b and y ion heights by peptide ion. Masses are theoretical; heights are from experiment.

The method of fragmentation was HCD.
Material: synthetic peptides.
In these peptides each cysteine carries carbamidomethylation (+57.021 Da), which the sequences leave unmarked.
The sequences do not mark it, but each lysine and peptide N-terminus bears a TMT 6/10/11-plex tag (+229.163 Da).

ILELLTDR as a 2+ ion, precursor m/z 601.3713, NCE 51
175.1190 ... 1000 [y1]
290.1459 ... 80 [y2]
343.2543 ... 520 [b1]
391.1936 ... 60 [y3]
456.3383 ... 400 [b2]
504.2776 ... 50 [y4]
585.3809 ... 830 [b3]
617.3617 ... 90 [y5]
698.4650 ... 120 [b4]
746.4043 ... 20 [y6]
859.4883 ... 30 [y7]

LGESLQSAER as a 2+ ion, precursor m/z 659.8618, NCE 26
175.1190 ... 1000 [y1]
343.2543 ... 530 [b1]
375.1987 ... 60 [y3]
400.2757 ... 140 [b2]
462.2307 ... 80 [y4]
529.3184 ... 410 [b3]
590.2892 ... 70 [y5]
616.3503 ... 250 [b4]
703.3734 ... 70 [y6]
729.4344 ... 270 [b5]
790.4053 ... 390 [y7]
857.4930 ... 410 [b6]
919.4479 ... 100 [y8]
944.5250 ... 190 [b7]
976.4694 ... 850 [y9]
1015.5621 ... 200 [b8]
1144.6047 ... 790 [b9]

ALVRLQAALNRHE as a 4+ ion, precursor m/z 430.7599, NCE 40
148.0604 ... 220 [y1]
278.1353 ... 30 [y4++]
285.1194 ... 280 [y2]
301.2073 ... 300 [b1]
334.6774 ... 40 [y5++]
335.2341 ... 530 [b4++]
391.7761 ... 230 [b5++]
405.7145 ... 20 [y7++]
414.2914 ... 400 [b2]
441.2205 ... 120 [y3]
455.8054 ... 1000 [b6++]
479.3068 ... 100 [b11+++]
491.3240 ... 590 [b7++]
526.8425 ... 420 [b8++]
555.2634 ... 560 [y4]
583.3846 ... 80 [b9++]
640.4060 ... 120 [b10++]
653.8705 ... 30 [y11++]
668.3475 ... 260 [y5]
669.4609 ... 10 [b4]
710.4126 ... 50 [y12++]
718.4566 ... 10 [b11++]
739.3846 ... 90 [y6]
782.5450 ... 10 [b5]
810.4217 ... 50 [y7]
910.6036 ... 20 [b6]
981.6407 ... 20 [b7]

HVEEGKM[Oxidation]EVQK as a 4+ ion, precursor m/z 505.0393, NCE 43
184.1182 ... 90 [b1++]
233.6524 ... 40 [b2++]
298.1737 ... 260 [b3++]
362.6950 ... 110 [b4++]
367.2291 ... 1000 [b1]
376.2757 ... 600 [y1]
380.2256 ... 520 [b6+++]
391.2057 ... 150 [b5++]
429.2373 ... 100 [b7+++]
466.2975 ... 320 [b2]
472.2516 ... 50 [b8+++]
504.3343 ... 800 [y2]
569.8347 ... 330 [b6++]
595.3401 ... 200 [b3]
603.4027 ... 160 [y3]
707.8737 ... 70 [b8++]
724.3827 ... 60 [b4]
732.4453 ... 30 [y4]
781.4042 ... 40 [b5]

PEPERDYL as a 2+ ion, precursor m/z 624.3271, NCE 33
132.1019 ... 80 [y1]
295.1652 ... 100 [y2]
419.7346 ... 210 [b5++]
456.2656 ... 670 [b2]
477.2481 ... 1000 [b6++]
558.7798 ... 150 [b7++]
566.2933 ... 150 [y4]
682.3609 ... 220 [b4]
792.3887 ... 490 [y6]
921.4312 ... 70 [y7]

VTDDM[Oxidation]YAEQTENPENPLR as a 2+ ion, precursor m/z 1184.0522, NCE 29
175.1190 ... 167 [y1]
329.2386 ... 500 [b1]
385.2558 ... 250 [y3]
430.2863 ... 167 [b2]
499.2987 ... 500 [y4]
545.3132 ... 833 [b3]
660.3402 ... 1000 [b4]
725.3940 ... 500 [y6]
807.3756 ... 83 [b5]
839.4370 ... 417 [y7]
968.4796 ... 167 [y8]
970.4389 ... 167 [b6]
1041.4761 ... 167 [b7]
1069.5272 ... 167 [y9]
1170.5187 ... 167 [b8]
1197.5858 ... 333 [y10]
1298.5771 ... 83 [b9]
1326.6284 ... 250 [y11]
1397.6655 ... 250 [y12]
1528.6675 ... 167 [b11]
1560.7289 ... 167 [y13]
1642.7104 ... 167 [b12]
1707.7643 ... 167 [y14]
1822.7913 ... 167 [y15]

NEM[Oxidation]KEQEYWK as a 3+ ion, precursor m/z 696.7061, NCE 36
344.2131 ... 600 [b1]
376.2757 ... 1000 [y1]
473.2557 ... 600 [b2]
562.3550 ... 1000 [y2]
682.3500 ... 400 [b7++]
725.4184 ... 1000 [y3]
734.9136 ... 400 [y7++]
854.4610 ... 400 [y4]
982.5195 ... 600 [y5]
1111.5621 ... 200 [y6]

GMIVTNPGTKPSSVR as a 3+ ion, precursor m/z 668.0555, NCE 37
175.1190 ... 640 [y1]
274.1874 ... 50 [y2]
287.1917 ... 200 [b1]
361.2194 ... 40 [y3]
418.2321 ... 550 [b2]
448.2514 ... 40 [y4]
451.7847 ... 90 [y6++]
502.3085 ... 70 [y7++]
530.8193 ... 30 [y8++]
531.3162 ... 950 [b3]
545.3042 ... 550 [y5]
579.3456 ... 1000 [y9++]
630.3846 ... 710 [b4]
636.3671 ... 190 [y10++]
686.8909 ... 210 [y11++]
729.4312 ... 350 [b10++]
731.4323 ... 430 [b5]
736.4252 ... 200 [y12++]
792.9672 ... 140 [y13++]
821.4736 ... 50 [b12++]
845.4752 ... 580 [b6]
858.4874 ... 70 [y14++]
864.9896 ... 130 [b13++]
902.5621 ... 110 [y6]
914.5238 ... 310 [b14++]
999.5494 ... 80 [b8]
1003.6097 ... 160 [y7]
1060.6312 ... 150 [y8]
1100.5972 ... 60 [b9]
1157.6840 ... 570 [y9]
1271.7269 ... 170 [y10]
1372.7745 ... 210 [y11]
1471.8430 ... 90 [y12]